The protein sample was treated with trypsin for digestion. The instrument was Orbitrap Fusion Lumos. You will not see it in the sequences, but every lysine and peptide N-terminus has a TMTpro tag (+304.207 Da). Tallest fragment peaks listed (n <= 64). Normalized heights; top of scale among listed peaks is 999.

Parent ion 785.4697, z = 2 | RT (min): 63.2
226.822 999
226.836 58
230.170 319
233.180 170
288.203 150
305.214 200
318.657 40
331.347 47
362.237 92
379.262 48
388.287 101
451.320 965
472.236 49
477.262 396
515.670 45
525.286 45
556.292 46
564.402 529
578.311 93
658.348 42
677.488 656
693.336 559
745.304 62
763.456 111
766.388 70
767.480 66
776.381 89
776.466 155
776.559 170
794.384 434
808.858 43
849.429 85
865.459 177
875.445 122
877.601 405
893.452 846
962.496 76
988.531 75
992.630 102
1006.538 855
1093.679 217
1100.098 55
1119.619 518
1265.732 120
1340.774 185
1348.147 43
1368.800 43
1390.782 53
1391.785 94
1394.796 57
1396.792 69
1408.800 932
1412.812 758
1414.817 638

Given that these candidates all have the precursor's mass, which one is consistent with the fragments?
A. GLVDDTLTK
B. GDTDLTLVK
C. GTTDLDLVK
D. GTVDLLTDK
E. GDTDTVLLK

E, GDTDTVLLK. Match counts for b and y ions: 3 for A, 9 for B, 3 for C, 3 for D and 15 for E.

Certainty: 99%
Annotation: 451.32 [y1 +K] | 564.40 [y2 +L] | 677.49 [y3 +L] | 776.56 [y4 +V] | 877.60 [y5 +T] | 992.63 [y6 +D] | 1093.68 [y7 +T] | 362.24 [b1 +G] | 477.26 [b2 +D] | 578.31 [b3 +T] | 693.34 [b4 +D] | 794.38 [b5 +T] | 893.45 [b6 +V] | 1006.54 [b7 +L] | 1119.62 [b8 +L] | 776.38 [b5-H2O] | 875.45 [b6-H2O] | 988.53 [b7-H2O] | 766.39 [a5] | 865.46 [a6] | 776.47 [p-H2O 2+] | 305.21 [whole tag]